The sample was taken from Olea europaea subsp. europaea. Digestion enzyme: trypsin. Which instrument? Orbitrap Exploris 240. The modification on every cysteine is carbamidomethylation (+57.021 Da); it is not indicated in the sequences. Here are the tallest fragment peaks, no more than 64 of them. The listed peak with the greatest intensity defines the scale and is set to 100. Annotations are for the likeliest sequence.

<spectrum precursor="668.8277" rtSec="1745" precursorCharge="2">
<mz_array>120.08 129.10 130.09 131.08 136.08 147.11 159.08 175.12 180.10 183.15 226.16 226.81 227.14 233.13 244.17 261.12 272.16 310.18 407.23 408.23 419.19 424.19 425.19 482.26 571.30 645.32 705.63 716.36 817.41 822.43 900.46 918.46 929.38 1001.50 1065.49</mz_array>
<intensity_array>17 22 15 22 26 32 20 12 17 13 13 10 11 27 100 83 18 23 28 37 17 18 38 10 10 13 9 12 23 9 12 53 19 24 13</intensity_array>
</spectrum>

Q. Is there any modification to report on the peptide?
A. Yes, it is modified: oxidation on M4.

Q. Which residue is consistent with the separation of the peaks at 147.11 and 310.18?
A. The interval measures 163.07 and matches tyrosine (Y), residue mass 163.06.

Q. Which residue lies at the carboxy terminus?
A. K, that is, lysine.

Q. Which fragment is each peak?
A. y1 147.11, y2 310.18, y4 482.26, y5 645.32, y6 716.36, y7 817.41, y8 918.46, y9 1065.49, b2 159.08, b3 272.16, b4 419.19, y1-H2O 129.10, y1-NH3 130.09, a2 131.08, a3 244.17, immonium Y 136.08

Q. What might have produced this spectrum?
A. SALM[Oxidation]TTAYTAYK [0.99]

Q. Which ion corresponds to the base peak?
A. m/z 244.17 is a3: the first 3 residues (SAL), charge 1+, minus CO.

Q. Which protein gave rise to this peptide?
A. Subtilisin-like protease (OLEA9_A038678, A0A8S0Q1I6), residues 568 to 579 (shared; other genes: 1).

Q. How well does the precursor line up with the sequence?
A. A theoretical m/z of 668.8263 puts the error at +2.1 ppm.